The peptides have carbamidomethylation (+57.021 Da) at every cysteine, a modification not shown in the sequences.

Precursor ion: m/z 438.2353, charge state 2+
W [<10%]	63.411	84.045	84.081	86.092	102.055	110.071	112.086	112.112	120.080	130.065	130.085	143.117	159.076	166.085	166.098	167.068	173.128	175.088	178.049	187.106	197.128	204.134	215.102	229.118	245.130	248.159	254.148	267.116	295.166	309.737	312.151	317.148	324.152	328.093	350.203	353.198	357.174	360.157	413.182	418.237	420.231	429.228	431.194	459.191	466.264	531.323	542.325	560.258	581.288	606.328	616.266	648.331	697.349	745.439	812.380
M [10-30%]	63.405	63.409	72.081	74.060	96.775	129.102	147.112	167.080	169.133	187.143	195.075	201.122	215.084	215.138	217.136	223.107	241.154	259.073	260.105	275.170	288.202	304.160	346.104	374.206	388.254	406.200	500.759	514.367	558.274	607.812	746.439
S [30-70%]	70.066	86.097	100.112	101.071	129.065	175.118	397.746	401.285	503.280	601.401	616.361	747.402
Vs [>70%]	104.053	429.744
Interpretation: GAMIDIGAK (0.99)
Modified residues: none
Molecular formula: C37H66N10O12S
Share of listed intensity explained: 34%
Bonds covered: 6 of 8
Measured neutral mass: 874.456 Da
Annotation: 84.081 = imm. K-NH3 | 86.097 = imm. L/I | 101.071 = a2 | 104.053 = imm. M | 129.065 = b2 | 129.102 = y1-H2O | 130.085 = y1-NH3 | 147.112 = y1 | 201.122 = y2-NH3 | 260.105 = b3 | 275.170 = y3 | 357.174 = internal DIGA | 360.157 = internal MID | 374.206 = y7++ | 388.254 = y4 | 429.228 = prec-H2O++ | 431.194 = internal AMID | 503.280 = y5 | 616.361 = y6 | 747.402 = y7

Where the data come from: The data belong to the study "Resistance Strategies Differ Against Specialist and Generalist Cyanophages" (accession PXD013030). Recorded for this sample: organism: Synechococcus; treatment: cyanophage infection. Digestion was done with trypsin. Fragment spectra were generated by HCD and measured on Q Exactive.